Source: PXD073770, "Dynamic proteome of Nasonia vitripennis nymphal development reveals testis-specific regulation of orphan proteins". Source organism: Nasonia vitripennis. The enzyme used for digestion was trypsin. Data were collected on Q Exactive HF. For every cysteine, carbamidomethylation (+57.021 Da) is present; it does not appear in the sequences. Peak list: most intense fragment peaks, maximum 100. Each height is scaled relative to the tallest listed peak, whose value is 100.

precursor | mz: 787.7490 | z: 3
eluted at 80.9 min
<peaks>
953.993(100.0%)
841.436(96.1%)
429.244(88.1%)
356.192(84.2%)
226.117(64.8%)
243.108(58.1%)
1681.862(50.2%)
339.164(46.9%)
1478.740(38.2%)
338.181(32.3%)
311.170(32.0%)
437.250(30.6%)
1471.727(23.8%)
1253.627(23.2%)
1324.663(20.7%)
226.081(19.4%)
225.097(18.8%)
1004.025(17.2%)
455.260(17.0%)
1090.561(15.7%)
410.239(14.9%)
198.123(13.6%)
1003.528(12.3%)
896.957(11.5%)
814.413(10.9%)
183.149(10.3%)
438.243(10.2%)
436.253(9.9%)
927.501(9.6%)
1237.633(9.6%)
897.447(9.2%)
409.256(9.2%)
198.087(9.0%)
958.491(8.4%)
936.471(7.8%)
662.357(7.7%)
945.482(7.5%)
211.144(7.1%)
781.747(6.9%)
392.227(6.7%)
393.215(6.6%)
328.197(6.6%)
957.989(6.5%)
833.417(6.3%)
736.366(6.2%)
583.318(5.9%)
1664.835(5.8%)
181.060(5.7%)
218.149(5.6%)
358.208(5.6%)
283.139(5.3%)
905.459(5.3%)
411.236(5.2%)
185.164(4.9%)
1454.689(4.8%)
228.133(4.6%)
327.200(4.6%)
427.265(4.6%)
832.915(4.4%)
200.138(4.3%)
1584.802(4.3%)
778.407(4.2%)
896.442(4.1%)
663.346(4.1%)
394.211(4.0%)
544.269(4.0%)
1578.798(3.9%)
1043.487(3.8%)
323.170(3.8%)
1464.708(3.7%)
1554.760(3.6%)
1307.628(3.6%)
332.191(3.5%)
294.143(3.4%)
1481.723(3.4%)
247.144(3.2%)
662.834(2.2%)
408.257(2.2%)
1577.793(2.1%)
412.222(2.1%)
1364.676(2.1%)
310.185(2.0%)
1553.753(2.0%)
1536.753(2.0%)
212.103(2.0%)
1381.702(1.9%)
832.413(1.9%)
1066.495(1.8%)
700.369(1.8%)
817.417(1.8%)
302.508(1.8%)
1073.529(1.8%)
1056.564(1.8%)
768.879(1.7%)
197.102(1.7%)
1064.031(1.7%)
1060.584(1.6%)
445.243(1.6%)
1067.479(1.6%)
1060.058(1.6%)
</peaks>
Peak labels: 218.149 -> y2 +AK, 332.191 -> y3 +N, 429.244 -> y4 +P, 544.269 -> y5 +D, 700.369 -> y6 +R, 814.413 -> y7 +N, 927.501 -> y8 +L, 1090.561 -> y9 +Y, 1237.633 -> y10 +F, 1324.663 -> y11 +S, 662.834 -> y11²⁺, 1471.727 -> y12 +F, 736.366 -> y12²⁺, 1584.802 -> y13 +I, 1681.862 -> y14 +P, 841.436 -> y14²⁺, 905.459 -> y15²⁺ +Q, 953.993 -> y16²⁺ +P, 1003.528 -> y17²⁺ +V, 1060.058 -> y18²⁺ +L, 243.108 -> b2 +QN, 356.192 -> b3 +L, 455.260 -> b4 +V, 200.138 -> y2-H2O, 411.236 -> y4-H2O, 412.222 -> y4-NH3, 1073.529 -> y9-NH3, 1307.628 -> y11-NH3, 1454.689 -> y12-NH3, 1664.835 -> y14-NH3, 832.915 -> y14-NH3²⁺, 896.957 -> y15-NH3²⁺, 945.482 -> y16-NH3²⁺, 225.097 -> b2-H2O, 226.081 -> b2-NH3, 338.181 -> b3-H2O, 339.164 -> b3-NH3, 437.250 -> b4-H2O, 662.357 -> b6-H2O, 663.346 -> b6-NH3, 957.989 -> b16-H2O²⁺, 958.491 -> b16-NH3²⁺, 1064.031 -> b18-NH3²⁺, 328.197 -> a3, 427.265 -> a4, 781.747 -> precursor-H2O³⁺, 183.149 -> int. PI-CO, 198.123 -> int. PQ-CO, 211.144 -> int. PI, 212.103 -> int. PN, 226.117 -> int. PQ, 228.133 -> int. NL, 283.139 -> int. PNA, 323.170 -> int. PQP, 327.200 -> int. NLV, 358.208 -> int. PIF, 436.253 -> int. PQPI, 445.243 -> int. PIFS, 583.318 -> int. PQPIF, 833.417 -> y14-NH3²⁺ iso1, 1004.025 -> y17²⁺ iso1
Proposed peptides: {"QNLVPQPIFSFYLNRDPNAK": 0.99}
Modifications: none
Calculated monoisotopic mass: 2360.2277 Da
Matched intensity: 81%
Backbone bonds with an ion: 17 of 19
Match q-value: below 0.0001
Protein's organism: Nasonia vitripennis
Neutral mass: 2360.225 Da